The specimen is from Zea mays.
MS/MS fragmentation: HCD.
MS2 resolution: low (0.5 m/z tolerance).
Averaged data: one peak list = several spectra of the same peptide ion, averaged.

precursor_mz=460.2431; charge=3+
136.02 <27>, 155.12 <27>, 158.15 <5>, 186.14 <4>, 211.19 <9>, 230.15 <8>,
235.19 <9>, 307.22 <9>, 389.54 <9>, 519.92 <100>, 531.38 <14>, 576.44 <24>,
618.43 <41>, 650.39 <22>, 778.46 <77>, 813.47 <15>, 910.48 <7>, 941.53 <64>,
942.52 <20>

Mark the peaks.
531.38 (y4), 618.43 (y5), 778.46 (y6), 389.54 (y6^2), 941.53 (y7), 519.92 (y8^2), 576.44 (y9^2), 211.19 (b2-NH3), 136.02 (imm(Y)), 942.52 (y7 13C)

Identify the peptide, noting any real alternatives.
NILPYC[Carbamidomethyl]SIDRK, probability 99%